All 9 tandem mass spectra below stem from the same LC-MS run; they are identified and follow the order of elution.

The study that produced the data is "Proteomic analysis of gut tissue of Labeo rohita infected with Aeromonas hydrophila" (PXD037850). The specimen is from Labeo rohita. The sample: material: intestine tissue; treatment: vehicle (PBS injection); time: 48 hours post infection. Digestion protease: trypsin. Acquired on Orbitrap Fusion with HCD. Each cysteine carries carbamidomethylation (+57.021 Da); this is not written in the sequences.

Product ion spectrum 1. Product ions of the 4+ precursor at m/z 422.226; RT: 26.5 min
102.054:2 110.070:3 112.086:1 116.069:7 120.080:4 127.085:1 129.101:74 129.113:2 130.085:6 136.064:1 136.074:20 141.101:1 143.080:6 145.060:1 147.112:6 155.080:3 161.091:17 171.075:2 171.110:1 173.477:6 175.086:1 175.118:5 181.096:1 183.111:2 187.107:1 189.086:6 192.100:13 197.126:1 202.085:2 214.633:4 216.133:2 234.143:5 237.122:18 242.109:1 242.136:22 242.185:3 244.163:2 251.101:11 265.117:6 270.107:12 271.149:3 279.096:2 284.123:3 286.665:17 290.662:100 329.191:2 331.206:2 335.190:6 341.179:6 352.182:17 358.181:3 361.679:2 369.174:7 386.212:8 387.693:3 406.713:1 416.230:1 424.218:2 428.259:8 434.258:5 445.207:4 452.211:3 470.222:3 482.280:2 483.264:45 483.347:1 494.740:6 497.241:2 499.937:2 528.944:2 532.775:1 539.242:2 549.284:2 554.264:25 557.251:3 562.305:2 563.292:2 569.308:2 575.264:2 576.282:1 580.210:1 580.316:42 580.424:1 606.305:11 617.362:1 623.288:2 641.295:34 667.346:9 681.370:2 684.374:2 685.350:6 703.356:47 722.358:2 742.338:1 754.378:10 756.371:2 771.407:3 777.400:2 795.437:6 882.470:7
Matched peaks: 112.09 (imm. R-NH3), 129.10 (y1-H2O), 129.11 (imm. R), 130.09 (y1-NH3), 147.11 (y1), 161.09 (a2), 171.08 (b2-H2O), 189.09 (b2), 216.13 (y2-H2O), 234.14 (y2), 270.11 (internal PGD), 271.15 (internal GGR), 284.12 (internal PAD), 335.19 (y3), 352.18 (y7^2+), 358.18 (internal SGGR), 369.17 (internal PGDV), 416.23 (y8^2+), 434.26 (y4), 470.22 (internal PGDVT), 499.94 (y15^3+), 528.94 (y16^3+), 549.28 (y5), 557.25 (internal PGDVTS), 606.31 (y6), 667.35 (b14-H2O^2+), 685.35 (y7-H2O), 703.36 (y7), 742.34 (b8)
Plausible peptides:
1) TSGGRPADLKPGDVTSK - 99%
Monoisotopic mass: 1684.8744 Da
Bond coverage: 11 of 16
Measured neutral mass: 1684.875 Da
Residues whose order the peaks leave open: G3-D8

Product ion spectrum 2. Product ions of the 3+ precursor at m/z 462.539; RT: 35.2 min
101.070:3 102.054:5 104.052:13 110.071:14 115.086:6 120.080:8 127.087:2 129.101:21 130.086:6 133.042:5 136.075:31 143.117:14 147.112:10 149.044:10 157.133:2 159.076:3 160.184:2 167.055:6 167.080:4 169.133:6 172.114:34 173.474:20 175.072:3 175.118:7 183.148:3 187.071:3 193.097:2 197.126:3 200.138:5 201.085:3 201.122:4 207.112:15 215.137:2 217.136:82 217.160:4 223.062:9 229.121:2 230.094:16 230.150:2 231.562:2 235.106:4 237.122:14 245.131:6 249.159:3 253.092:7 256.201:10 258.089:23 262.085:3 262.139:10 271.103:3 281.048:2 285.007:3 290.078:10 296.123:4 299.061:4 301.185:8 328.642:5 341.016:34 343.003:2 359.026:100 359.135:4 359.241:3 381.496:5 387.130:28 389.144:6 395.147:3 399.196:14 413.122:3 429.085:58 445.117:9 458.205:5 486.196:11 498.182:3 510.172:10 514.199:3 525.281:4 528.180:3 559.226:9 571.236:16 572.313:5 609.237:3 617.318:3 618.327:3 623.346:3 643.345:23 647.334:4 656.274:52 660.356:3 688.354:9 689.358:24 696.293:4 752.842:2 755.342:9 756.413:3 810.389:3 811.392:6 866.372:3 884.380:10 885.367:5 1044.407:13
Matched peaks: 102.05 (imm. E), 104.05 (imm. M), 110.07 (imm. H), 129.10 (y1-H2O), 130.09 (y1-NH3), 133.04 (imm. C(cam)), 147.11 (y1), 217.14 (a2), 245.13 (b2), 262.14 (y2), 328.64 (y5^2+), 387.13 (internal PCE), 389.14 (internal CEV), 395.15 (internal PCH), 399.20 (y3), 413.12 (internal CHD), 486.20 (internal PCEV), 510.17 (internal PCHD), 514.20 (y8-NH3^2+), 559.23 (y4), 571.24 (y9^2+), 656.27 (y5), 755.34 (y6), 866.37 (y7-H2O), 884.38 (y7), 1044.41 (y8)
Plausible peptides:
1) MLPCEVPCHDK - 99%
Monoisotopic mass: 1384.5938 Da
Bond coverage: 9 of 10
Protein's organism: Labeo rohita
Measured neutral mass: 1384.595 Da
Residues whose order the peaks leave open: M1-L2

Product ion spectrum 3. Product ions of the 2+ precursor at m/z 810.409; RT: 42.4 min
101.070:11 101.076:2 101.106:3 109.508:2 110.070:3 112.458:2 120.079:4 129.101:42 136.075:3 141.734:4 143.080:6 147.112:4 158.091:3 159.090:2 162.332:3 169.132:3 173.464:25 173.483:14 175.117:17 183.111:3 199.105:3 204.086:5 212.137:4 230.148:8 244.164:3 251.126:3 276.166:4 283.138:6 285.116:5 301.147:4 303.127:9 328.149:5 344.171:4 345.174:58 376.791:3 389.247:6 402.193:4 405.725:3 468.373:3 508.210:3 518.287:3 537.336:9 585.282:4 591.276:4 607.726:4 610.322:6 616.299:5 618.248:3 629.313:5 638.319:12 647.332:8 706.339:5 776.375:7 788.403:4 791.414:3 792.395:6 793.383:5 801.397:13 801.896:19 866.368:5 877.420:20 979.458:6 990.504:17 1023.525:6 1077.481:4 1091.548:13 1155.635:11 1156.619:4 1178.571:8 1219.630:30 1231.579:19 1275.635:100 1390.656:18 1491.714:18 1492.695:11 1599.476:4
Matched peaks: 101.11 (a1), 158.09 (y1-NH3), 175.12 (y1), 212.14 (b2-H2O), 230.15 (b2), 276.17 (y2), 328.15 (b3-NH3), 345.17 (b3), 389.25 (y3), 518.29 (y4), 629.31 (y5-H2O), 638.32 (y11^2+), 647.33 (y5), 776.38 (y6), 801.40 (p-H2O^2+), 801.90 (p-NH3^2+), 877.42 (y7), 990.50 (y8), 1091.55 (y9), 1178.57 (y10), 1275.64 (y11), 1390.66 (y12), 1491.71 (y13)
Plausible peptides:
1) KTDPSTLTEEEITR - 99%
Monoisotopic mass: 1618.8050 Da
Bond coverage: 13 of 13
Protein's organism: Labeo rohita
Measured neutral mass: 1618.803 Da
Residues whose order the peaks leave open: none

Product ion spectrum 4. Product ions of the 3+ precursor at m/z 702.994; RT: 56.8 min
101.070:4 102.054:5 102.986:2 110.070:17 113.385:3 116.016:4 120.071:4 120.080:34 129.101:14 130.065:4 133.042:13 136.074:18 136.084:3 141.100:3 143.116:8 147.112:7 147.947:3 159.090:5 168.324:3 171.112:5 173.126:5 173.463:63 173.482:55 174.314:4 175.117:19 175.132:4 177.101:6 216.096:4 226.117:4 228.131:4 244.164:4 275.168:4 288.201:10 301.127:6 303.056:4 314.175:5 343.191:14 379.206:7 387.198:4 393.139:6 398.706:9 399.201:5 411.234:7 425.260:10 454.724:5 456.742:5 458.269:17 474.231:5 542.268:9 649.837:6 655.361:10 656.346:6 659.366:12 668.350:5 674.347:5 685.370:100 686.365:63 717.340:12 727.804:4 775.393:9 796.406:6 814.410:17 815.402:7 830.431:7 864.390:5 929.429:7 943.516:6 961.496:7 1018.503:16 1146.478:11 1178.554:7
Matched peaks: 101.07 (a2), 102.05 (imm. E), 110.07 (imm. H), 120.08 (imm. F), 133.04 (imm. C(cam)), 136.07 (imm. Y), 143.12 (internal GI-CO), 171.11 (internal GI), 175.12 (y1), 228.13 (internal IGG), 288.20 (y2), 301.13 (internal HY), 343.19 (y5^2+), 379.21 (b4), 398.71 (y6-H2O^2+), 399.20 (y6-NH3^2+), 425.26 (y3), 542.27 (b5), 655.36 (b6), 668.35 (y5-NH3), 685.37 (y5), 796.41 (y6-H2O), 814.41 (y6), 929.43 (b9), 961.50 (y7), 1018.50 (y8), 1146.48 (b11), 1178.55 (y9)
Plausible peptides:
1) AGIHYIGGCCGFEPYHIR - 99%
Monoisotopic mass: 2105.9564 Da
Bond coverage: 11 of 17
Measured neutral mass: 2105.960 Da
Residues whose order the peaks leave open: A1-H4, G7-C9, P14-Y15

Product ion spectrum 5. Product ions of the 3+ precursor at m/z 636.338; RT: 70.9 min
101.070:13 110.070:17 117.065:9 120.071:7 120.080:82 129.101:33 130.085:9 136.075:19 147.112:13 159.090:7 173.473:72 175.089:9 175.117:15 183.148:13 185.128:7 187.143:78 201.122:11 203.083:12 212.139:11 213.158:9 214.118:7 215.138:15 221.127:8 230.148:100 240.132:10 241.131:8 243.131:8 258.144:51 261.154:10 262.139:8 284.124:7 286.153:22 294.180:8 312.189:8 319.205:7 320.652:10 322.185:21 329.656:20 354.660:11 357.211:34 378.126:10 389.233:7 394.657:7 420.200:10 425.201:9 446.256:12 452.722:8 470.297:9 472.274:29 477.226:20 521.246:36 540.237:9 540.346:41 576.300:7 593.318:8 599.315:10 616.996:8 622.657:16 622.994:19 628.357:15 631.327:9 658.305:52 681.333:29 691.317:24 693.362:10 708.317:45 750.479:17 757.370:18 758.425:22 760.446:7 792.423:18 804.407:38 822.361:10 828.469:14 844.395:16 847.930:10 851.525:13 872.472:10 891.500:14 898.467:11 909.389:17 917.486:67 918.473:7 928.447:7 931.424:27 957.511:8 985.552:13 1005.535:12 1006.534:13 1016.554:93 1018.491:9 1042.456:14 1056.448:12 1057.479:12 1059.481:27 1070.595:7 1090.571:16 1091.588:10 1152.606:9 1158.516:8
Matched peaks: 101.07 (imm. Q), 120.08 (b2-H2O^2+), 129.10 (y1-H2O), 130.09 (y1-NH3), 136.08 (imm. Y), 147.11 (y1), 240.13 (b2-NH3), 262.14 (y2), 319.21 (b6^2+), 354.66 (y6^2+), 425.20 (y3), 540.24 (y4), 540.35 (b5), 708.32 (y6), 750.48 (b7), 822.36 (y7), 851.53 (b8), 909.39 (y8), 1056.45 (y9)
Plausible peptides:
1) KQGLLPLTFSNPADYDK - 99%
Monoisotopic mass: 1905.9836 Da
Bond coverage: 11 of 16
Measured neutral mass: 1905.992 Da
Residues whose order the peaks leave open: K1-L5, P12-A13

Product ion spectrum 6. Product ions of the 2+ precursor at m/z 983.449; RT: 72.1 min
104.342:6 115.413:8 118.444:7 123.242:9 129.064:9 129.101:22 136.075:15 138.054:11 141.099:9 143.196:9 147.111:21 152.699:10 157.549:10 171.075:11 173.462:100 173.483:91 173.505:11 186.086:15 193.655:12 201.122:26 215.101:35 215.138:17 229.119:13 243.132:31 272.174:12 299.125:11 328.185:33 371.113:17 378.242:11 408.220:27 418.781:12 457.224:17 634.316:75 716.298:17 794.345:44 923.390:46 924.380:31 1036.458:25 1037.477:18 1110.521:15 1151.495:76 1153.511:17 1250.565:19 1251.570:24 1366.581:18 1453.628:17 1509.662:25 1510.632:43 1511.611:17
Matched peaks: 129.10 (y1-H2O), 147.11 (y1), 215.10 (b2), 328.19 (b3), 408.22 (y4), 457.22 (b4), 634.32 (y6), 716.30 (b7), 794.35 (y7), 923.39 (y8), 1036.46 (y9), 1151.50 (y10), 1250.57 (y11), 1251.57 (y11 13C)
Plausible peptides:
1) VDIEGSDVDIECPEGGFK - 90%
Monoisotopic mass: 1964.8673 Da
Bond coverage: 11 of 17
Protein's organism: Labeo rohita
Measured neutral mass: 1964.883 Da
Residues whose order the peaks leave open: V1-D2, G5-D7, P13-E14, G15-F17

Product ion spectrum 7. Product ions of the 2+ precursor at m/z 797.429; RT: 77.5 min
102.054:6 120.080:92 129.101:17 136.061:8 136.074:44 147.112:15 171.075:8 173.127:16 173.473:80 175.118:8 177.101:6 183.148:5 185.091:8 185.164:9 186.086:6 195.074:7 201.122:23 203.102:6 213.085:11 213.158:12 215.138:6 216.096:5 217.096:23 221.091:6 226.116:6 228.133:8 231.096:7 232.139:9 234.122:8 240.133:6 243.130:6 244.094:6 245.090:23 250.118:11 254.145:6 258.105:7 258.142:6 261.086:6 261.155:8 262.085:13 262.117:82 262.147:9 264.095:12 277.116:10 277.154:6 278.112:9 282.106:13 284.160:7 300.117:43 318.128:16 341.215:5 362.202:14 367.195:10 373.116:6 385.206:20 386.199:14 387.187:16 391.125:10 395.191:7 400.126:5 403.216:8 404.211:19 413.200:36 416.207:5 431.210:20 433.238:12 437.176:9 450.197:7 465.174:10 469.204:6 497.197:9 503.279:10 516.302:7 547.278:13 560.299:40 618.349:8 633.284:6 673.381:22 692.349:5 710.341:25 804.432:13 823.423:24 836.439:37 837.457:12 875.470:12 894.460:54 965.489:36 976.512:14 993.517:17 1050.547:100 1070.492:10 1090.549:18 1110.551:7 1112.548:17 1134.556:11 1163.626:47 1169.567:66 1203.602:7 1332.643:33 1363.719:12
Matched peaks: 102.05 (a1), 129.10 (y1-H2O), 136.07 (imm. Y), 147.11 (y1), 203.10 (a2), 213.09 (b2-H2O), 228.13 (internal GVA), 231.10 (b2), 261.16 (y2), 300.12 (b3-H2O), 318.13 (b3), 341.22 (internal IGVA), 362.20 (y3), 403.22 (a4), 413.20 (b4-H2O), 416.21 (y4-NH3), 431.21 (b4), 433.24 (y4), 450.20 (internal YNAT), 547.28 (y5), 710.34 (y6), 823.42 (y7), 894.46 (y8), 976.51 (y9-NH3), 1050.55 (y10), 1163.63 (y11)
Plausible peptides:
1) ETSIIGVALYNATNK - 99%
Monoisotopic mass: 1592.8410 Da
Bond coverage: 12 of 14
Measured neutral mass: 1592.843 Da
Residues whose order the peaks leave open: E1-T2, G6-V7
Probably co-isolated: CTELNTAWSSLVGR (2+, m/z 797.39): 175.12 (y1), 232.14 (y2), 262.09 (b2), 391.13 (b3), 618.35 (y6), 804.43 (y7), 875.47 (y8), 1090.55 (y10)

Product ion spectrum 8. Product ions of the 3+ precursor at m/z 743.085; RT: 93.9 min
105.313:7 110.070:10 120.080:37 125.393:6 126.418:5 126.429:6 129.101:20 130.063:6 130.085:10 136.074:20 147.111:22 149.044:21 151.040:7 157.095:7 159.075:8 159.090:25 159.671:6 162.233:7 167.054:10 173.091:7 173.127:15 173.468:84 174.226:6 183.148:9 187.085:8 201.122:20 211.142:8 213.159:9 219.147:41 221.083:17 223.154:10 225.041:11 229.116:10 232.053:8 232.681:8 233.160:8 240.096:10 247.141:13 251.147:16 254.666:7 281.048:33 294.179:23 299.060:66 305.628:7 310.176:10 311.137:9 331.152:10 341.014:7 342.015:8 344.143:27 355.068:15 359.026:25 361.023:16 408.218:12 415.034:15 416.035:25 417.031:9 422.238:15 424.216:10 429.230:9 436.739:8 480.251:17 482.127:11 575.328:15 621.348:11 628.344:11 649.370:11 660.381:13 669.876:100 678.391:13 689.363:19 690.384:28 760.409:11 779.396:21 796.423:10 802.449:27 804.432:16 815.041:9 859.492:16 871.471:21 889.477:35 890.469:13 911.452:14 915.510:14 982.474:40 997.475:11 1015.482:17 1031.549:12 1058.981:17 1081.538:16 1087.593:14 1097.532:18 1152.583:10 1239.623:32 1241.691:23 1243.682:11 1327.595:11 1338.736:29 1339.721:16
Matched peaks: 110.07 (imm. H), 120.08 (imm. F), 129.10 (y1-H2O), 130.09 (y1-NH3), 147.11 (y1), 159.09 (imm. W), 294.18 (y2), 331.15 (b3-H2O), 422.24 (internal PPLN), 480.25 (y3), 575.33 (b5), 621.35 (y10^2+), 669.88 (y11^2+), 689.36 (b6), 690.38 (y5), 760.41 (b14-H2O^2+), 802.45 (b7), 804.43 (y6), 871.47 (b8-H2O), 889.48 (b8), 1031.55 (y8), 1241.69 (y10), 1338.74 (y11)
Plausible peptides:
1) NPHILNLSPPLNLNPIWFK - 99%
Monoisotopic mass: 2226.2313 Da
Bond coverage: 11 of 18
Protein's organism: Labeo rohita
Measured neutral mass: 2226.233 Da
Residues whose order the peaks leave open: N1-L5, P10-L11, N12-L13, P15-I16

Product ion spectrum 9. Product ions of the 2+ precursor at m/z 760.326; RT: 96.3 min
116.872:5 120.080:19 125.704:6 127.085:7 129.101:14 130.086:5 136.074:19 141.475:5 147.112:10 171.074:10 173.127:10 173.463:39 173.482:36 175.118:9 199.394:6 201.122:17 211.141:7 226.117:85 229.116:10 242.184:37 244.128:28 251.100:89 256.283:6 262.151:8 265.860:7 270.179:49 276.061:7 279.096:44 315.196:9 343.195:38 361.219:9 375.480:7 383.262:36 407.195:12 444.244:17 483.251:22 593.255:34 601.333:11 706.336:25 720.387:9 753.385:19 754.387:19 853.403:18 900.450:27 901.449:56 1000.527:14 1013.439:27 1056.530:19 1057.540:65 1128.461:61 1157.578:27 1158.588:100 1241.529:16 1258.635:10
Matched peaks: 120.08 (imm. F), 129.10 (y1-H2O), 130.09 (y1-NH3), 136.07 (imm. Y), 147.11 (y1), 251.10 (a2), 279.10 (b2), 407.20 (y3), 593.26 (y5), 706.34 (y6), 853.40 (y7), 1013.44 (y8), 1128.46 (y9), 1241.53 (y10)
Plausible peptides:
1) DYIDCFLGEMEK - 99%
Monoisotopic mass: 1518.6371 Da
Bond coverage: 8 of 11
Measured neutral mass: 1518.637 Da
Residues whose order the peaks leave open: D1-Y2, G8-E9, M10-E11